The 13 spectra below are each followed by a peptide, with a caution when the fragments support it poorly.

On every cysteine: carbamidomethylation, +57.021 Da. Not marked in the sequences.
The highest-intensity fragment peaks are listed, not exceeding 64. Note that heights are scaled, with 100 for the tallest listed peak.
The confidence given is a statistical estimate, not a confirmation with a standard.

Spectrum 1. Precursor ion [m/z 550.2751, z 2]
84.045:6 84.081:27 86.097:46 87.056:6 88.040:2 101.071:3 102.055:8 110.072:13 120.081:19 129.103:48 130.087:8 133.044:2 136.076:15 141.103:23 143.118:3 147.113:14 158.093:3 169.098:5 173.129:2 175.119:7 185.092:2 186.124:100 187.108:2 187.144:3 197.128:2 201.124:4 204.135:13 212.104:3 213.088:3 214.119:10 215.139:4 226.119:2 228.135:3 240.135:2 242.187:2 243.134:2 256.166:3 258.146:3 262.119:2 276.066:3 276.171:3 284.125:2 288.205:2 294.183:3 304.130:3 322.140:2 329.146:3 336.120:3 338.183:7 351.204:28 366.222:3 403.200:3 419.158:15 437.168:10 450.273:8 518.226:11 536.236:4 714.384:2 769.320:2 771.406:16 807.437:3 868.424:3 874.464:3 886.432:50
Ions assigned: y1 at 147.11 | y2 at 204.14 | y3 at 351.20 | y4 at 450.27 | y6 at 714.38 | y7 at 771.41 | y8 at 886.43 | y1-H2O at 129.10 | y1-NH3 at 130.09 | y2-H2O at 186.12 | y2-NH3 at 187.11 | y8-H2O at 868.42 | int(GYT-H2O) at 304.13 | int(GYT) at 322.14 | int(DGY) at 336.12 | int(DGYT) at 437.17 | imm(K-NH3) at 84.08 | imm(L/I) at 86.10 | imm(D) at 88.04 | imm(F) at 120.08 | imm(Y) at 136.08
Ranked matches: {"[+42.0106]-GIDGYTVFGK selected as M+1": 0.90}
Calculated mass: 1097.5393 Da

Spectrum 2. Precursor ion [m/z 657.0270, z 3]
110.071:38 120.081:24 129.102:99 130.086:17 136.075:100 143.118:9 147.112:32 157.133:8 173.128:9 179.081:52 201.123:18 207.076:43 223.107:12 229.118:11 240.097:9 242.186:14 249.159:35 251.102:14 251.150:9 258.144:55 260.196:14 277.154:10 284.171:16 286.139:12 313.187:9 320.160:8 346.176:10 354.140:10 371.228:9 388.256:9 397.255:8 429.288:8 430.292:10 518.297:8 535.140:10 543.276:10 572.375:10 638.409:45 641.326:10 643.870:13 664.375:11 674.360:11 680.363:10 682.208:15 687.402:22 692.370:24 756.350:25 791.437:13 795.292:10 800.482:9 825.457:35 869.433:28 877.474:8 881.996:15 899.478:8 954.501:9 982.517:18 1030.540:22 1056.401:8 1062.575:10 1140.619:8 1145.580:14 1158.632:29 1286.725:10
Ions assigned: y1 at 147.11 | y2 at 260.20 | y3 at 388.26 | y5 at 572.38 | y6 at 687.40 | y7 at 800.48 | y9 at 1030.54 | y10 at 1158.63 | y11 at 1286.73 | y11++ at 643.87 | y14++ at 825.46 | y15++ at 882.00 | y1-H2O at 129.10 | y1-NH3 at 130.09 | y2-H2O at 242.19 | y3-NH3 at 371.23 | y10-H2O at 1140.62 | int(AIQ) at 313.19 | imm(Y) at 136.08
Ranked matches: {"[+42.0106]-YLSYIKKDDLDAIQLK selected as M+1": 0.99}
Calculated mass: 1967.0615 Da

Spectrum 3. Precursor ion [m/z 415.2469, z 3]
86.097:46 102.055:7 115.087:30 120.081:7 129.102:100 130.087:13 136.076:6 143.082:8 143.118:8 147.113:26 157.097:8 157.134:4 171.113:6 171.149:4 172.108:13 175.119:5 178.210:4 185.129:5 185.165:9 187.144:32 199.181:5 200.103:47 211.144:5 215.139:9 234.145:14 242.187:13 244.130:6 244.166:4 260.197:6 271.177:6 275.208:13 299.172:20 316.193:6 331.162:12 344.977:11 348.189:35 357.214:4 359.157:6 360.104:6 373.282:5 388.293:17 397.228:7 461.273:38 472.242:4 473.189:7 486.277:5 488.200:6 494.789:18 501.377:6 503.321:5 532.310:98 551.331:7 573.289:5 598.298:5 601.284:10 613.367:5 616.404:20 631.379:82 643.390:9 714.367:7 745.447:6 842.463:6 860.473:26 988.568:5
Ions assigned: y1 at 147.11 | y2 at 275.21 | y3 at 388.29 | y4 at 501.38 | y6 at 745.45 | y7 at 860.47 | y8 at 988.57 | y8++ at 494.79 | y9++ at 551.33 | y1-H2O at 129.10 | y1-NH3 at 130.09 | y7-H2O at 842.46 | y8-NH3++ at 486.28 | imm(L/I) at 86.10 | imm(E) at 102.06
Ranked matches: {"[+42.0106]-VIKDDEILKK selected as M+1": 0.90}
Calculated mass: 1241.7231 Da

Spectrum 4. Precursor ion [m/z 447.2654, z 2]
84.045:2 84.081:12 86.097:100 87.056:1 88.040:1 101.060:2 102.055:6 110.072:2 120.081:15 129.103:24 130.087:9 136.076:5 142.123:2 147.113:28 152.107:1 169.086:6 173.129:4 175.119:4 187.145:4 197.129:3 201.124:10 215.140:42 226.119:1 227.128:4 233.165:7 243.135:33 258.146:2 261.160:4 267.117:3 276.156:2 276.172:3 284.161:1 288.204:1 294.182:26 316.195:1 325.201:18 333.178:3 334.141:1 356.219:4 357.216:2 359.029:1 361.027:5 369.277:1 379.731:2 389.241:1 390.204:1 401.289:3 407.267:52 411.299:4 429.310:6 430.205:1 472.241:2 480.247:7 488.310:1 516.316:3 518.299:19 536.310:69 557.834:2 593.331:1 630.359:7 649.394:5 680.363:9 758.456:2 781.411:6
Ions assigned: y1 at 147.11 | y2 at 294.18 | y3 at 407.27 | y4 at 536.31 | y5 at 649.39 | y5++ at 325.20 | b2 at 243.14 | b3 at 356.22 | y1-H2O at 129.10 | y1-NH3 at 130.09 | y2-H2O at 276.17 | y4-H2O at 518.30 | y5-H2O++ at 316.20 | a1 at 102.06 | a2 at 215.14 | int(LF-CO) at 233.17 | int(LF) at 261.16 | int(ELF) at 390.20 | imm(E-H2O) at 84.05 | imm(K-NH3) at 84.08 | imm(L/I) at 86.10 | imm(F) at 120.08
Ranked matches: {"[+42.0106]-SLIELFK selected as M+2": 0.99}
Calculated mass: 890.5113 Da

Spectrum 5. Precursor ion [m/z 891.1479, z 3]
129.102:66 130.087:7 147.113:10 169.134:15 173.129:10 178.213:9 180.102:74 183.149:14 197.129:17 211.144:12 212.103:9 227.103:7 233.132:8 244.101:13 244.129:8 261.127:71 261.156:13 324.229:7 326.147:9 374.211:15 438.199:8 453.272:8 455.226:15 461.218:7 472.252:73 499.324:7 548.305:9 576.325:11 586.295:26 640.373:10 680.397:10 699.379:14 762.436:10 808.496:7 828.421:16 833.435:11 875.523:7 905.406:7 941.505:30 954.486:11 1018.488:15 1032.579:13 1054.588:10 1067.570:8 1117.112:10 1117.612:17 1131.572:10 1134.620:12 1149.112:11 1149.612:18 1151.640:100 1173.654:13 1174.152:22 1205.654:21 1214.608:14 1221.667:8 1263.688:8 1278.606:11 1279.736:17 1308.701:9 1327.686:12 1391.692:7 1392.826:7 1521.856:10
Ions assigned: y1 at 147.11 | y2 at 261.16 | y4 at 472.25 | y5 at 586.30 | y6 at 699.38 | y7 at 828.42 | y8 at 941.51 | y9 at 1054.59 | y10 at 1151.64 | y10++ at 576.33 | y11 at 1279.74 | y11++ at 640.37 | y12 at 1392.83 | y13 at 1521.86 | y20++ at 1149.11 | b2 at 261.13 | b3 at 374.21 | b11 at 1278.61 | b12 at 1391.69 | y1-H2O at 129.10 | y1-NH3 at 130.09 | y2-NH3 at 244.13 | y4-NH3 at 455.23 | y10-NH3 at 1134.62 | y20-CH4SO++ at 1117.11 | b2-CH4SO at 197.13 | b11-CH4SO at 1214.61 | b12-CH4SO at 1327.69 | a2 at 233.13 | int(PI-CO) at 183.15 | int(PI) at 211.14 | int(NP) at 212.10 | int(PIL) at 324.23 | int(NPN) at 326.15 | int(PILE) at 453.27 | int(KEIK) at 499.32 | int(PILELN) at 680.40 | y20-CH4SO++ isotope at 1117.61 | y20++ isotope at 1149.61
Ranked matches: {"IM[+15.9949]LSM[+15.9949]GQEVKEIKPILELNPNNK selected as M+1": 0.99}
Calculated mass: 2669.4132 Da

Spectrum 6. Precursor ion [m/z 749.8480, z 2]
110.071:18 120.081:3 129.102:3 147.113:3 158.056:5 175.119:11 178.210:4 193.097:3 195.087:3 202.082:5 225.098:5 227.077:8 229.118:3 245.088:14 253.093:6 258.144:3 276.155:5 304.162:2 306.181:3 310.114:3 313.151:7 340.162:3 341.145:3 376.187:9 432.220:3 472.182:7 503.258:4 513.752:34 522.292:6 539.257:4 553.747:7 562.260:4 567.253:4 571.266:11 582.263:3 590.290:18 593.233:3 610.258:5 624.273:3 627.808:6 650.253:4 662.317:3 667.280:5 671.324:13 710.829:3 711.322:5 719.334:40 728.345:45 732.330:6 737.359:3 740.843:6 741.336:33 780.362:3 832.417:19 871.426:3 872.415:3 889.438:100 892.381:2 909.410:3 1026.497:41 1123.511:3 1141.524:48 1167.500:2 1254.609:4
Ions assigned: y1 at 175.12 | y2 at 304.16 | y3 at 432.22 | y4 at 503.26 | y5 at 590.29 | y6 at 719.33 | y7 at 832.42 | y8 at 889.44 | y9 at 1026.50 | y9++ at 513.75 | y10 at 1141.52 | y10++ at 571.27 | y11 at 1254.61 | y11++ at 627.81 | y12++ at 671.32 | y8-H2O at 871.43 | y8-NH3 at 872.42 | y10-H2O at 1123.51 | y10-H2O++ at 562.26 | y12-H2O++ at 662.32 | precursor-H2O++ at 740.84 | precursor-NH3++ at 741.34 | int(HG) at 195.09 | int(DH-CO) at 225.10 | int(ID) at 229.12 | int(DH) at 253.09 | int(DHG) at 310.11 | imm(H) at 110.07
Ranked matches: {"[+42.0106]-N[+0.9840]SIDHGIESAQER": 0.90}
Calculated mass: 1497.6696 Da
Precursor mass error: +7.9 ppm

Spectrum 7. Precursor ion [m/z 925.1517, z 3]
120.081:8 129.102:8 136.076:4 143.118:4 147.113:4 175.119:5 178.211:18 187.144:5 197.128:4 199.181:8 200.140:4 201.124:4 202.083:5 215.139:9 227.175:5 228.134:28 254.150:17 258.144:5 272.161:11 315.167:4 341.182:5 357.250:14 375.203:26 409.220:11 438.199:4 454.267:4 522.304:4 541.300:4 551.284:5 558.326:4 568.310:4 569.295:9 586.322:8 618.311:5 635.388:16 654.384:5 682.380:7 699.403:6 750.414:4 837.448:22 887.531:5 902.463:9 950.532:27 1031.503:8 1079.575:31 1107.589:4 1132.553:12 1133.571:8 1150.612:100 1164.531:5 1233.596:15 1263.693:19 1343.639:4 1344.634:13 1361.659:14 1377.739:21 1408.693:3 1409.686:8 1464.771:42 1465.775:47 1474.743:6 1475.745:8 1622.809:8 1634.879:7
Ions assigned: no assignments
Ranked matches: unidentified

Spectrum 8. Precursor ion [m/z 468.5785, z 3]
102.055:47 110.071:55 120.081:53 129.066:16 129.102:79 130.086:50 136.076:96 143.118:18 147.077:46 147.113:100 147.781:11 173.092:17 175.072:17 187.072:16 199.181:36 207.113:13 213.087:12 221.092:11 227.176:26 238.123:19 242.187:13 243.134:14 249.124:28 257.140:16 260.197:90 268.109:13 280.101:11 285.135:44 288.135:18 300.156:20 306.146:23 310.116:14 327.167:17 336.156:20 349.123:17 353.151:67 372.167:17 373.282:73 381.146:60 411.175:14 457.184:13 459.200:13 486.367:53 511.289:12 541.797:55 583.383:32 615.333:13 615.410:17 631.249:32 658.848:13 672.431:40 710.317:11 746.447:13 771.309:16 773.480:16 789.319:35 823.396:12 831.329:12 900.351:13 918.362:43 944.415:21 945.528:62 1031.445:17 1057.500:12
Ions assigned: y1 at 147.11 | y2 at 260.20 | y3 at 373.28 | y4 at 486.37 | b2 at 243.13 | y1-H2O at 129.10 | y1-NH3 at 130.09 | y2-H2O at 242.19 | y5-NH3 at 583.38 | a1 at 102.06 | imm(H) at 110.07
Ranked matches: {"[+42.0106]-SLKHT[+79.9663]DNLLIK": 0.90}
Calculated mass: 1402.7221 Da
Precursor mass error: -6.0 ppm

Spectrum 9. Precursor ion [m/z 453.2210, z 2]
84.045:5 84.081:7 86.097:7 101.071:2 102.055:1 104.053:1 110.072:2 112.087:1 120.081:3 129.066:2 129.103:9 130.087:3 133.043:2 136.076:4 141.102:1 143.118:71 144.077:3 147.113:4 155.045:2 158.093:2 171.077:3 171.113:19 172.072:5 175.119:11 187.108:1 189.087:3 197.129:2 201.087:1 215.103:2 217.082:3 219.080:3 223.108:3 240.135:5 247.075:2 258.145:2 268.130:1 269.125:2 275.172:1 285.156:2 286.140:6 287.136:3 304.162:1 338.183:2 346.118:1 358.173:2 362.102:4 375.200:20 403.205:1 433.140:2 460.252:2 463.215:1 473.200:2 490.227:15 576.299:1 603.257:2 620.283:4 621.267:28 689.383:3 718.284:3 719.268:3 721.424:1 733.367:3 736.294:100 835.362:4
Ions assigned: no assignments
Ranked matches: unknown

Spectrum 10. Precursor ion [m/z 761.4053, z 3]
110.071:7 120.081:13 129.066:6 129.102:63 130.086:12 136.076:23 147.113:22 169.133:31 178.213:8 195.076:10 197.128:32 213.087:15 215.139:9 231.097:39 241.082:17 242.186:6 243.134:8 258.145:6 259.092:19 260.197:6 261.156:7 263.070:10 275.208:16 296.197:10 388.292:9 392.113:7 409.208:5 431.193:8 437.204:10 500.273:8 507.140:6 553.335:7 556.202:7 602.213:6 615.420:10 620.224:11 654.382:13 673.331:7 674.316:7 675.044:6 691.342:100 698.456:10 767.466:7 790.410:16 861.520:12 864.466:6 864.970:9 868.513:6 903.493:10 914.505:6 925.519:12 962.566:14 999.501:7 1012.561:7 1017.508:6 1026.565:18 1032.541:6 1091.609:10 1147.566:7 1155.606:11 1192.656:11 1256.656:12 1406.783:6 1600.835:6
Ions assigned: y1 at 147.11 | y2 at 275.21 | y3 at 388.29 | y5 at 615.42 | y7 at 925.52 | y8 at 1026.57 | y9 at 1155.61 | y10 at 1256.66 | y14++ at 864.47 | y17+++ at 675.04 | b2 at 259.09 | y1-H2O at 129.10 | y1-NH3 at 130.09 | y6-CH4SO at 698.46 | y7-CH4SO at 861.52 | y8-CH4SO at 962.57 | y9-CH4SO at 1091.61 | y10-CH4SO at 1192.66 | y12-CH4SO at 1406.78 | b2-H2O at 241.08 | b4-H2O at 437.20 | a2 at 231.10 | int(PVV) at 296.20 | int(PVVKE) at 553.34 | int(PVVKET) at 654.38 | imm(Y) at 136.08 | y14++ isotope at 864.97
Ranked matches: {"EEPVVKETLTETYM[+15.9949]NLLKK selected as M+1": 0.99}
Calculated mass: 2280.1923 Da

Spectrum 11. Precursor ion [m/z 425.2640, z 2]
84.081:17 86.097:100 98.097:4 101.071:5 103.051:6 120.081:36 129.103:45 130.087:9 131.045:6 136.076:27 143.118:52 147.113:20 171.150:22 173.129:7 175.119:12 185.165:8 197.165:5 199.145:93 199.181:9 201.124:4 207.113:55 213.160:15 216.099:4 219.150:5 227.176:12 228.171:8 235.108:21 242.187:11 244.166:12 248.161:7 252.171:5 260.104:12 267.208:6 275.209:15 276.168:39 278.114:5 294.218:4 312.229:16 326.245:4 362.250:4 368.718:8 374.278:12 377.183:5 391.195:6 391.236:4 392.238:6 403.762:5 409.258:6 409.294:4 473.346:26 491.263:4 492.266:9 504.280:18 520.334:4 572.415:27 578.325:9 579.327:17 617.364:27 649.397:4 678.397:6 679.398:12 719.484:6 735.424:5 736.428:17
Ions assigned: y1 at 147.11 | y2 at 275.21 | y3 at 374.28 | y4 at 473.35 | y5 at 572.42 | y6 at 719.48 | y1-H2O at 129.10 | y1-NH3 at 130.09 | imm(K-NH3) at 84.08 | imm(F) at 120.08
Ranked matches: {"[+42.0106]-SFVVVKK selected as M+1": 0.90}
Calculated mass: 847.5167 Da

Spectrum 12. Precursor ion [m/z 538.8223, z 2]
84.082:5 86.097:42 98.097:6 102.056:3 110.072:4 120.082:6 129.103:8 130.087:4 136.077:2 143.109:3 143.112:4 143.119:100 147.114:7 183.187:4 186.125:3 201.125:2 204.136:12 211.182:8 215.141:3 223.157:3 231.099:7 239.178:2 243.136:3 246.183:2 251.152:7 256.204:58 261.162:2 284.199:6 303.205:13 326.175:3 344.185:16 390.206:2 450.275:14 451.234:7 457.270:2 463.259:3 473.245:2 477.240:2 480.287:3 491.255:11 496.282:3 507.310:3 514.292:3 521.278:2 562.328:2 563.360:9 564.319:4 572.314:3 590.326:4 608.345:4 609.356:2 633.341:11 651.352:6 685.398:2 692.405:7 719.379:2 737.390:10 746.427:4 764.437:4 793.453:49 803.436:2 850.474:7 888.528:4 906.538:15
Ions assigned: y1 at 147.11 | y2 at 303.21 | y5 at 692.41 | y6 at 793.45 | y7 at 906.54 | b2 at 284.20 | y1-H2O at 129.10 | y1-NH3 at 130.09 | y7-H2O at 888.53 | b4-H2O at 514.29 | b7-NH3++ at 457.27 | a1 at 143.12 | a2 at 256.20 | int(LT) at 215.14 | int(LE) at 243.14 | int(FL) at 261.16 | int(FLE) at 390.21 | int(TFLE) at 491.26 | imm(K-NH3) at 84.08 | imm(L/I) at 86.10 | imm(E) at 102.06 | imm(F) at 120.08
Ranked matches: {"[+42.0106]-KLTFLERK": 0.90}
Calculated mass: 1075.6390 Da
Precursor mass error: -8.3 ppm

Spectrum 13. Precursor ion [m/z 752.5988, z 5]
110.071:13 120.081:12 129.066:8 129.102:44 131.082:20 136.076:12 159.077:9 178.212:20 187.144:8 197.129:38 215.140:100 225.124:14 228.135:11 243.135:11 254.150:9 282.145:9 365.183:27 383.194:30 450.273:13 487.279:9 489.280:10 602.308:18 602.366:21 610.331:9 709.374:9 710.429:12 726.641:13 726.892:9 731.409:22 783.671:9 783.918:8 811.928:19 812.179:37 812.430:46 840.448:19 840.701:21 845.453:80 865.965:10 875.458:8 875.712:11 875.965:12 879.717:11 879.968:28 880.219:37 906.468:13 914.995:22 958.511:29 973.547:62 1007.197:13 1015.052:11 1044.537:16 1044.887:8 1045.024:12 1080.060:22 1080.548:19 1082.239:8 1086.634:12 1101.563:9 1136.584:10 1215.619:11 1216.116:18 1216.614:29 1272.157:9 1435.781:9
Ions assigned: no assignments
Ranked matches: unidentified

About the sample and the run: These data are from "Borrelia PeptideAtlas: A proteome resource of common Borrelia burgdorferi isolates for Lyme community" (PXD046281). This one is from Borreliella burgdorferi.